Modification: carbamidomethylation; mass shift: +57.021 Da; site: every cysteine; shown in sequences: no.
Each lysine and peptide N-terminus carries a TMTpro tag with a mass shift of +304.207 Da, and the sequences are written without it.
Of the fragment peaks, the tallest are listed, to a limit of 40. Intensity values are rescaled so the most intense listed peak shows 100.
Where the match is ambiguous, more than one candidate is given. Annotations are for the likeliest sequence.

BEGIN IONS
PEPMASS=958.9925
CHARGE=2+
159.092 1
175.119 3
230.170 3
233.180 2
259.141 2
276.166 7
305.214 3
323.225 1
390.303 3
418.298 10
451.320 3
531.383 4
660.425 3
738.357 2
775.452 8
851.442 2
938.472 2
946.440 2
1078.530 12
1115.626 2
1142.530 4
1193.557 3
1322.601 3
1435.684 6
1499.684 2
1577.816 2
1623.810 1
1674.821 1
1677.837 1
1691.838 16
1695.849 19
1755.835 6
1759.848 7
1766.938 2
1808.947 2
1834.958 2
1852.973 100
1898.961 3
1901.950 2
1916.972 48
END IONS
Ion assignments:
y1 +R	175.119
y2 +T	276.166
y5 +WFE	738.357
y6 +I	851.442
y7 +S	938.472
y9 +GM(ox)	1142.530
y12 +LED	1499.684
b1 +L	418.298
b2 +L	531.383
b3 +E	660.425
b4 +D	775.452
y2-NH3	259.141
y9-CH4SO	1078.530
y10-CH4SO	1193.557
y11-CH4SO	1322.601
y12-CH4SO	1435.684
b8-CH4SO	1115.626
b11-CH4SO	1577.816
b11-H2O	1623.810
a1	390.303
precursor	1916.972
imm(W)	159.092
intact tag	305.214
Top hit: LLEDGM(ox)SIWFETR 99%
Formula: C80[13C]7H134N18[15N]2O26S
Precursor mass error: +1.6 ppm
Backbone bonds with an ion: 9 of 12
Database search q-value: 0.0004
Taxon: Python bivittatus
Precursor neutral mass: 1915.970 Da
Order not fixed by the main ion series: G5-M6, W9-E11

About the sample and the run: The sample is from Python bivittatus. Conditions of this sample: material: heart ventricle tissue; mixed: pooled feeding timepoints (TMT multiplex). Digestion of the proteins employed trypsin. Instrument = Q Exactive HF-X. Note that fragments of known charge are reported as if singly charged.